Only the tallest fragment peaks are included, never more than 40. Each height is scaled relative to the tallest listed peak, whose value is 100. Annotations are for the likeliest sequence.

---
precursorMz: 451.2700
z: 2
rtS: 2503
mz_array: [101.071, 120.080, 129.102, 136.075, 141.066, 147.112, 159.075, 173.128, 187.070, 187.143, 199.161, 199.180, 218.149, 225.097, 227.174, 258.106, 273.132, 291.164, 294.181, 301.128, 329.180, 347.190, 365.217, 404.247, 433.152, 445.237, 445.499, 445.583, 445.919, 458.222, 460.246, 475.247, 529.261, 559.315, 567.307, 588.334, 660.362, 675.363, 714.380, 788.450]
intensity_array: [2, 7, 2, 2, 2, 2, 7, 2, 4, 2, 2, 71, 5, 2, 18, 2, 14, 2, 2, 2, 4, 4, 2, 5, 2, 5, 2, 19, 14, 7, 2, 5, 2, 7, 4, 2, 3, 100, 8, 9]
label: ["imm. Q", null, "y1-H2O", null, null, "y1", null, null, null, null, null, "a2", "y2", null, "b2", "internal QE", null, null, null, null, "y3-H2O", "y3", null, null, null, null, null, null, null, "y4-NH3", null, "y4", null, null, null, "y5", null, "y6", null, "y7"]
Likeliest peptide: LISLQEAK (99%)
PTMs: none
Error: -2.9 ppm
Bond coverage: 7 of 7
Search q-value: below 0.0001
Protein: Complement C3 (C3, P01024)
Taxon: Homo sapiens
Termini: one end was not made by the enzyme
Residues the ladder does not order: none

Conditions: The origin of the sample is Homo sapiens. Sample details: material: tracheal aspirate; clinical group: intubated premature infant with lung injury. The digesting enzyme was trypsin. MS2 spectra: HCD, acquired on Q Exactive.